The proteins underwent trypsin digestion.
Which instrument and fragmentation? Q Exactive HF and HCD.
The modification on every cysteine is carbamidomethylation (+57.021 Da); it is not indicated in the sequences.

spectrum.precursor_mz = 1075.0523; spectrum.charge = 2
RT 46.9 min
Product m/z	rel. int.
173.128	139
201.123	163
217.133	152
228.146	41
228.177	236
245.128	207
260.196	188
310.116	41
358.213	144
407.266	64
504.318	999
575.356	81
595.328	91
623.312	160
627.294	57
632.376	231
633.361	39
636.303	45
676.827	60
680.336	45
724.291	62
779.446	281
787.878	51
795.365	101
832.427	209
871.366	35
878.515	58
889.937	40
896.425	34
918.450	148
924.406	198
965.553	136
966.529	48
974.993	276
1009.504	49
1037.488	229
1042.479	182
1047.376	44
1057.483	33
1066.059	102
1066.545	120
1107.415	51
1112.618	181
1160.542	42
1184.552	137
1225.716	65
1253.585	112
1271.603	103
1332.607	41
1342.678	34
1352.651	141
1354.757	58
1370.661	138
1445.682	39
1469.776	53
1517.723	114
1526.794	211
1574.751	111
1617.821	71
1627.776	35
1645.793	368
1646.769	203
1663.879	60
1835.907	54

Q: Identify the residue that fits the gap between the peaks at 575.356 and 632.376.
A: Difference 57.020, in line with glycine (G) (residue mass 57.021).

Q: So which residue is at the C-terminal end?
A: Lysine (K)

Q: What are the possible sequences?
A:
1. TVIGDHGDEIFSVFGAPFLK: 99%

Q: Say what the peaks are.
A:
mz,ion
173.128,a2
201.123,b2
217.133,PF-CO internal
245.128,PF internal
260.196,y2
310.116,GDH internal
358.213,PFL internal
407.266,y3
504.318,y4
575.356,y5
623.312,b6
627.294,b12-H2O²⁺
632.376,y6
636.303,b12²⁺
676.827,b13-H2O²⁺
680.336,b7
779.446,y7
787.878,b15²⁺
795.365,b8
832.427,y15²⁺
878.515,y8
889.937,y16²⁺
918.450,y17²⁺
924.406,b9
965.553,y9
974.993,y18²⁺
1037.488,b10
1066.059,parent-H2O²⁺
1066.545,parent-NH3²⁺
1112.618,y10
1184.552,b11
1225.716,y11
1253.585,b12-H2O
1271.603,b12
1352.651,b13-H2O
1354.757,y12
1370.661,b13
1469.776,y13
1517.723,b14
1526.794,y14
1574.751,b15
1627.776,b16-H2O
1645.793,b16
1835.907,y17

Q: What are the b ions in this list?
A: b2, b6, b7, b8, b9, b10, b11, b12, b13, b14, b15 and b16.

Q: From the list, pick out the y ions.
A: y2, y3, y4, y5, y6, y7, y8, y9, y10, y11, y12, y13, y14, y15, y16, y17 and y18.